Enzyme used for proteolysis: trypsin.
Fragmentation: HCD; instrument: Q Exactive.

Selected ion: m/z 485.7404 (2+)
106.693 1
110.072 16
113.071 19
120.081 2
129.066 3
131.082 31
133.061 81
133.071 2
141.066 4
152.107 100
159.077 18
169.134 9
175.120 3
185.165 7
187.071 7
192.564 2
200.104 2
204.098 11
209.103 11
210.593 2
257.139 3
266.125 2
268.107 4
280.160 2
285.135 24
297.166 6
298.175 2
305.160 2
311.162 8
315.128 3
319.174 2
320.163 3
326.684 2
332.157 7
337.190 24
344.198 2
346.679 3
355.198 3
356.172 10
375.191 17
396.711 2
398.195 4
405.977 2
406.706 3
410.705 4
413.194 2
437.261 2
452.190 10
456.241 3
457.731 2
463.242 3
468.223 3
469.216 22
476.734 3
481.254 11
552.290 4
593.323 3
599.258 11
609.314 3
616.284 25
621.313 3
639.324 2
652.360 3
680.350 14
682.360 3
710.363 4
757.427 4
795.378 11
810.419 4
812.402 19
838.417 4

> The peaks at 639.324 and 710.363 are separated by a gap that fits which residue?
The observed gap, 71.039, agrees with the residue mass of alanine (A), 71.037.

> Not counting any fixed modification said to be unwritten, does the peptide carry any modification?
Affirmative: crotonylation on K3.

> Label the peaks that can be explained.
mz,ion
133.061,y(1) +N
204.098,y(2) +A
332.157,y(4) +AG
469.216,y(5) +H
616.284,y(6) +F
812.402,y(7) +K(cr)
406.706,y(7)^2
159.077,b(2) +GT
355.198,b(3) +K(cr)
639.324,b(5) +FH
320.163,b(5)^2
710.363,b(6) +A
838.417,b(8) +GA
187.071,y(2)-17
315.128,y(4)-17
452.190,y(5)-17
599.258,y(6)-17
795.378,y(7)-17
398.195,y(7)-17^2
141.066,b(2)-18
337.190,b(3)-18
621.313,b(5)-18
311.162,b(5)-18^2
346.679,b(6)-18^2
375.191,b(7)-18^2
410.705,b(8)-18^2
131.082,a(2)
476.734,parent-18^2
129.066,internal-AG
200.104,internal-AGA
209.103,internal-HA
257.139,internal-FH-28
266.125,internal-HAG
285.135,internal-FH
298.175,internal-TK(cr)
344.198,internal-K(cr)F
356.172,internal-FHA
413.194,internal-FHAG
481.254,internal-K(cr)FH
552.290,internal-K(cr)FHA
110.072,imm H
120.081,imm F

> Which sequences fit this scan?
GTK(cr)FHAGAN (90%)

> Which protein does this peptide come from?
Large ribosomal subunit protein bL27 (rpmA, P0A7M0), residues 42 to 50.

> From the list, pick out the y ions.
y1, y2, y4, y5, y6 and y7.

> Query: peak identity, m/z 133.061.
Ion y(1) is the peak at m/z 133.061: the last residue (N), charge 1+.